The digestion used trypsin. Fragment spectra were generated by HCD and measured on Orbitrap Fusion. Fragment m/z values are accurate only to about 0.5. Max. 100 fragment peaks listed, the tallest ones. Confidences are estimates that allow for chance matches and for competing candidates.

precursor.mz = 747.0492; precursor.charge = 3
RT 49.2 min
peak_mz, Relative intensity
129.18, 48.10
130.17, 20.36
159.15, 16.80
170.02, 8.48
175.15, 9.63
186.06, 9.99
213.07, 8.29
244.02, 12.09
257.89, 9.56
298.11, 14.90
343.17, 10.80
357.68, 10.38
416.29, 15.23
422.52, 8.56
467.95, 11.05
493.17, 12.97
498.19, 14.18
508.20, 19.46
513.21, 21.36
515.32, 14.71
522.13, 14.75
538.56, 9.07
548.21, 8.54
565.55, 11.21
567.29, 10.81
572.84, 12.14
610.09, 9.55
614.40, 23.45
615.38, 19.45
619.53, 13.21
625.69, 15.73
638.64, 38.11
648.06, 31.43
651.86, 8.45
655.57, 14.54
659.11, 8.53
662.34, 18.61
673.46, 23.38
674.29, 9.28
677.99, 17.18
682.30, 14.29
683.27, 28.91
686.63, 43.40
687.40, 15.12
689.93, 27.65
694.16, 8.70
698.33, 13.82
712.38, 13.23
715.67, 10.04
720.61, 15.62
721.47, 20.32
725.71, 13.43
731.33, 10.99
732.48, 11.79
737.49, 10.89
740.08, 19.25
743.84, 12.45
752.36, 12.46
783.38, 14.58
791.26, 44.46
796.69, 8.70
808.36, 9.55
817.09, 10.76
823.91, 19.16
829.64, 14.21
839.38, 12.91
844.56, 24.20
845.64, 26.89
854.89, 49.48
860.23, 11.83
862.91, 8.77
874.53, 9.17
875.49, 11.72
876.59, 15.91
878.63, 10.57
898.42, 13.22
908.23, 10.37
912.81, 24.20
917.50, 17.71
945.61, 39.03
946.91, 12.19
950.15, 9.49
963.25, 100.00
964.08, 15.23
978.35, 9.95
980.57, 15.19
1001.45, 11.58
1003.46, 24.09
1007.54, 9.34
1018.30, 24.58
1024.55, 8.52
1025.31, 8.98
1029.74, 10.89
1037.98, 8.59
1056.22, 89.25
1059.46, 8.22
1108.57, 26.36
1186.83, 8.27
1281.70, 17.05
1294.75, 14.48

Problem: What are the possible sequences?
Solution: {"KWTDQSGAEKYTTEVVLQR": 0.99}

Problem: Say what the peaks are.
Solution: imm(W) (159.15) | y1 (175.15) | y3 (416.29) | b4-H2O (513.21) | y4 (515.32) | y5 (614.40) | b11++ (648.06) | b12++ (698.33) | y14++ (791.26) | y7 (844.56) | y15++ (854.89) | b15++ (862.91) | y8 (945.61) | y17++ (963.25) | b9 (1003.46) | y18++ (1056.22) | y9 (1108.57)

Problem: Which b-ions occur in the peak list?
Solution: b9, b11, b12 and b15.

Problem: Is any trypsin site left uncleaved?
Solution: 2, on the C-terminal side of K1 and K10.

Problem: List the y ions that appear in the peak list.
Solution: y1, y3, y4, y5, y7, y8, y9, y14, y15, y17 and y18.

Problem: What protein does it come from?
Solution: Single-stranded DNA-binding protein (ssb, A0A2N9AS97), residues 88 to 106 (other genes whose proteins hold it: 1).